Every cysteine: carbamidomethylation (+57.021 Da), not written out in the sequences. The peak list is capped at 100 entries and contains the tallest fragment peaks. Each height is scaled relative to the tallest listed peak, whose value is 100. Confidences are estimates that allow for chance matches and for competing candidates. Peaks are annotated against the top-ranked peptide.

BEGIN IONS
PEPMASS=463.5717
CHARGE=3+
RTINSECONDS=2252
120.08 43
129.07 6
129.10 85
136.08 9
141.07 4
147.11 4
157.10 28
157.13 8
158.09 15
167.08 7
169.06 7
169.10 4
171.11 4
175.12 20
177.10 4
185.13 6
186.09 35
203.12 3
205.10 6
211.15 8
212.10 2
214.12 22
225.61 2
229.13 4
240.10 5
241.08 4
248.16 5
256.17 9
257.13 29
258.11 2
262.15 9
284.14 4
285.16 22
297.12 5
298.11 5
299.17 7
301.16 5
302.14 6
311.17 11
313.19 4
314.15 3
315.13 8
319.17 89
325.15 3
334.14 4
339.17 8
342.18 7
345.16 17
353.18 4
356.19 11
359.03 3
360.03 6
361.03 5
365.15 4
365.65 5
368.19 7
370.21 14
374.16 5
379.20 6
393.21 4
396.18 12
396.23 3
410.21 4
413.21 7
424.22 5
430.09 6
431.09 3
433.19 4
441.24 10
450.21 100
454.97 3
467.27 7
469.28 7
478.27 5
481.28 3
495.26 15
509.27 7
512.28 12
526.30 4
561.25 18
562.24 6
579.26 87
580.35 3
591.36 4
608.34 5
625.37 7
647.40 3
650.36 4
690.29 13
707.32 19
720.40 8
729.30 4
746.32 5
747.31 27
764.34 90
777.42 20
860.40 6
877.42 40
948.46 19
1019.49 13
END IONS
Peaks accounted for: 129.10 = a2, 157.10 = b2, 157.13 = AL-CO internal, 158.09 = y1-NH3, 171.11 = LG internal, 175.12 = y1, 185.13 = AL internal, 186.09 = NA internal, 214.12 = VN internal, 225.61 = y4++, 240.10 = QE-H2O internal, 256.17 = b3, 257.13 = NAA internal, 258.11 = QE internal, 262.15 = y2, 285.16 = VNA internal, 297.12 = GQE-H2O internal, 299.17 = LGQ internal, 301.16 = y3-H2O, 302.14 = y3-NH3, 313.19 = VVN internal, 315.13 = GQE internal, 319.17 = y3, 345.16 = y6-H2O++, 353.18 = b4-NH3, 356.19 = VNAA internal, 370.21 = b4, 374.16 = y7-NH3++, 424.22 = b5-NH3, 433.19 = y4-NH3, 441.24 = b5, 450.21 = y4, 495.26 = b6-NH3, 512.28 = b6, 561.25 = y5-H2O, 579.26 = y5, 608.34 = b7-NH3, 625.37 = b7, 690.29 = y6-NH3, 707.32 = y6, 746.32 = y7-H2O, 747.31 = y7-NH3, 764.34 = y7, 860.40 = y8-NH3, 877.42 = y8, 948.46 = y9, 1019.49 = y10
Shortlist:
* GVVNAALGQEMGSR 0.99
Calculated monoisotopic mass: 1387.6878 Da | Precursor error: +3.9 ppm | Intensity explained: 74% | Protein: Intraflagellar transport protein 56 (IFT56, A0AVF1) | Residues: 323-336 | Organism: Homo sapiens | Observed mass: 1387.693 Da

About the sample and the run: Taxon: Homo sapiens. Digestion was done with trypsin. The spectra were recorded with HCD fragmentation.